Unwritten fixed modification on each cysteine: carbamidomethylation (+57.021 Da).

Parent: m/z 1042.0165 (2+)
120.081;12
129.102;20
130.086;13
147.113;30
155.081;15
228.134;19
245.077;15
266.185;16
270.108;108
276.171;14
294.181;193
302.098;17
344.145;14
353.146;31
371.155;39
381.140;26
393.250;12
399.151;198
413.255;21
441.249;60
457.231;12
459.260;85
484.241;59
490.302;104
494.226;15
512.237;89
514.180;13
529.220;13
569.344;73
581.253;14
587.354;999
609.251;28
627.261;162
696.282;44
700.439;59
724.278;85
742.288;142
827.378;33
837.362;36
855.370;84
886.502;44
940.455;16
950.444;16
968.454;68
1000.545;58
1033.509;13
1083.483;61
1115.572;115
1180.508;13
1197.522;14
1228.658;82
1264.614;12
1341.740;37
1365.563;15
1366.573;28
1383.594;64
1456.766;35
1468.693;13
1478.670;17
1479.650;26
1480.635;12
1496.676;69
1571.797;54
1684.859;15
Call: PGDEIDDLIDNGEIPPVFK (prob. 0.99)
Formula: C93H143N21O33
Calculated monoisotopic mass: 2082.0157 Da
Error: +1.3 ppm
Explained intensity: 90%
Neutral mass: 2082.018 Da
Explained peaks: 120.081 -> imm(F) | 129.102 -> y1-H2O | 130.086 -> y1-NH3 | 147.113 -> y1 | 155.081 -> b2 | 245.077 -> DE internal | 270.108 -> b3 | 276.171 -> y2-H2O | 294.181 -> y2 | 302.098 -> GDE internal | 344.145 -> IDD internal | 371.155 -> a4 | 381.140 -> b4-H2O | 393.250 -> y3 | 399.151 -> b4 | 441.249 -> PPVF internal | 457.231 -> IDDL internal | 484.241 -> a5 | 490.302 -> y4 | 494.226 -> b5-H2O | 512.237 -> b5 | 587.354 -> y5 | 609.251 -> b6-H2O | 627.261 -> b6 | 700.439 -> y6 | 724.278 -> b7-H2O | 742.288 -> b7 | 827.378 -> a8 | 837.362 -> b8-H2O | 855.370 -> b8 | 886.502 -> y8 | 940.455 -> a9 | 950.444 -> b9-H2O | 968.454 -> b9 | 1000.545 -> y9 | 1033.509 -> precursor-NH3++ | 1083.483 -> b10 | 1115.572 -> y10 | 1180.508 -> b11-NH3 | 1197.522 -> b11 | 1228.658 -> y11 | 1341.740 -> y12 | 1366.573 -> b13-NH3 | 1383.594 -> b13 | 1456.766 -> y13 | 1478.670 -> b14-H2O | 1479.650 -> b14-NH3 | 1496.676 -> b14 | 1571.797 -> y14

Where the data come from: Digested with trypsin. These are HCD spectra.